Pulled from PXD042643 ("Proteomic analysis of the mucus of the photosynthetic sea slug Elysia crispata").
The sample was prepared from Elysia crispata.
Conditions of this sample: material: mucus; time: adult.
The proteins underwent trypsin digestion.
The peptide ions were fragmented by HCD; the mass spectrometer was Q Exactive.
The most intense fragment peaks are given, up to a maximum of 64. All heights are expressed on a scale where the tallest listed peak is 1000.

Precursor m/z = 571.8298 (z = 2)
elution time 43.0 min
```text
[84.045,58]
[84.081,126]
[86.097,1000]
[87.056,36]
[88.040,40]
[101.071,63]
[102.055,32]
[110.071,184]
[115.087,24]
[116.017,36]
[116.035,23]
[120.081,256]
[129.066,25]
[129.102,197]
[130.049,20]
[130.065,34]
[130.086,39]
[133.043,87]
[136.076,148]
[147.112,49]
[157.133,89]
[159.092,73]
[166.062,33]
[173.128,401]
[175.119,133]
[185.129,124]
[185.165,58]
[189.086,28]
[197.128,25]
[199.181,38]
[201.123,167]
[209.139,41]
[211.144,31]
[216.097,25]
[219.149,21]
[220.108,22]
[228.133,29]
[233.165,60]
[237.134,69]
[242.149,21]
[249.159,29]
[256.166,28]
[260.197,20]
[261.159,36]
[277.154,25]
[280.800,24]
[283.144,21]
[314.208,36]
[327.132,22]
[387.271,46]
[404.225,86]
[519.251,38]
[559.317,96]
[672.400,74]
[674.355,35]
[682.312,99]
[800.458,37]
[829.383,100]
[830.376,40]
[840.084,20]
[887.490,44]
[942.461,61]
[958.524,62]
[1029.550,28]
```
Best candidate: IAASQLGDVLR [confident]
Formula: C49H87N15O16
Theoretical neutral mass: 1141.6455 Da
Precursor mass error: -0.4 ppm
Matched intensity: 38%
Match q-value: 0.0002
Species: Elysia crispata
Residues whose order the peaks leave open: G7-D8, V9-L10
Fragment annotation: {"y1": 175.119, "y3": 387.271, "y5": 559.317, "y6": 672.400, "y7": 800.458, "y8": 887.490, "y9": 958.524, "y10": 1029.550, "b2": 185.129, "b3": 256.166, "a2": 157.133, "immonium Q-NH3": 84.045, "immonium L/I": 86.097, "immonium D": 88.040, "immonium Q": 101.071}